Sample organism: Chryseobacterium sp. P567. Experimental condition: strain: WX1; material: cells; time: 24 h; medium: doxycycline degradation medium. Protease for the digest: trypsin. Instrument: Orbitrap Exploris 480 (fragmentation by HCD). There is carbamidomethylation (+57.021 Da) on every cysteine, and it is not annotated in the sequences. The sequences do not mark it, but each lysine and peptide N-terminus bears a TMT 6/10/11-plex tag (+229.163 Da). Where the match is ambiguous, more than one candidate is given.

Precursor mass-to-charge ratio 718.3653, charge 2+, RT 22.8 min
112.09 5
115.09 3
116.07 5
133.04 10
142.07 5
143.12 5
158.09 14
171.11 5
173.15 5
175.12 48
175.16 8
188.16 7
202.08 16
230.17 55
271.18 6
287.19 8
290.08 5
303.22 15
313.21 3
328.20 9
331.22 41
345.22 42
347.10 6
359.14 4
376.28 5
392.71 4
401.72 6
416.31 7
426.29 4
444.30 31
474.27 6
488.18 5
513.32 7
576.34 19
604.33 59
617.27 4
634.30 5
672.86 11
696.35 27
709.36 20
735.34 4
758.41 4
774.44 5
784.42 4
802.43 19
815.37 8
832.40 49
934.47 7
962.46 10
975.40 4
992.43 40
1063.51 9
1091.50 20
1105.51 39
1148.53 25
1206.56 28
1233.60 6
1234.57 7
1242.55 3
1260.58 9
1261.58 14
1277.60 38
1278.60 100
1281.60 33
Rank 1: TLCPTCEGLR
How sure: 99%
PTMs: only the fixed ones; Elemental formula: C56[13C]4H103N16[15N]O19S2; Calculated mass: 1434.7162 Da; Precursor mass error: -0.1 ppm; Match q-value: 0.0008; Residues the ladder does not order: none
Annotation:
112.09 imm. R-NH3
133.04 imm. C(cam)
143.12 internal-GL-CO
158.09 y1-NH3
171.11 internal-GL
175.12 y1
230.17 intact tag
271.18 y2-NH3
290.08 internal-CE
303.22 a1
328.20 y3-NH3
331.22 b1
345.22 y3
347.10 internal-CEG
359.14 internal-CPT
416.31 a2
426.29 b2-H2O
444.30 b2
474.27 y4
488.18 internal-PTCE
576.34 a3
604.33 b3
617.27 y5-NH3
634.30 y5
709.36 precursor-H2O²⁺
735.34 y6
774.44 a5
784.42 b5-H2O
802.43 b5
815.37 y7-NH3
832.40 y7
934.47 a6
962.46 b6
975.40 y8-NH3
992.43 y8
1063.51 a7
1091.50 b7
1105.51 y9
1148.53 b8